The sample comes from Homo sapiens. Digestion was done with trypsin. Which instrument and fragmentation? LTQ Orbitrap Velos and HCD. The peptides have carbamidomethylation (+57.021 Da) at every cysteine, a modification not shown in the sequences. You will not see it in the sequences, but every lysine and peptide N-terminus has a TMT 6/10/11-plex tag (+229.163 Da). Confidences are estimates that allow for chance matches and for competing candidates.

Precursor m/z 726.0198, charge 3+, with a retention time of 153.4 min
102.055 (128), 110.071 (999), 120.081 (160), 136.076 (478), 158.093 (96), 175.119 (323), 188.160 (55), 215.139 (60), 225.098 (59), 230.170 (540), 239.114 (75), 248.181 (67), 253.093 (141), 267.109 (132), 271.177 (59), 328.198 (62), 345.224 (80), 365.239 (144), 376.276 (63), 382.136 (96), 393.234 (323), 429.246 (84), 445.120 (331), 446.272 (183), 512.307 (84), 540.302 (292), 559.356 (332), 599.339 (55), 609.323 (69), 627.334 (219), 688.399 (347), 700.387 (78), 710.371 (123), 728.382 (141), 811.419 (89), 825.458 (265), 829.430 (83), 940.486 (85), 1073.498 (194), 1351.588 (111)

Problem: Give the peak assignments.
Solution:
immonium E: 102.06
immonium H: 110.07
immonium F: 120.08
immonium Y: 136.08
y1-NH3: 158.09
y1: 175.12
int IT: 215.14
int DH-CO: 225.10
intact tag: 230.17
int HE-CO: 239.11
int DH: 253.09
int HE: 267.11
y2-NH3: 271.18
y3-NH3: 328.20
y3: 345.22
a1: 365.24
int DHE: 382.14
b1: 393.23
y4-NH3: 429.25
y4: 446.27
a2: 512.31
b2: 540.30
y5: 559.36
a3: 599.34
b3-H2O: 609.32
b3: 627.33
y6: 688.40
a4: 700.39
b4-H2O: 710.37
b4: 728.38
b5-H2O: 811.42
y7: 825.46
b5: 829.43
y8: 940.49
b7: 1073.50
b9: 1351.59

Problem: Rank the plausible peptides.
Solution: YFSTTEDYDHEITGLR, 0.99

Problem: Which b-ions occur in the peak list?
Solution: b1, b2, b3, b4, b5, b7 and b9.

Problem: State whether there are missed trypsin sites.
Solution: No missed cleavages.

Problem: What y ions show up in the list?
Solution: y1, y3, y4, y5, y6, y7 and y8.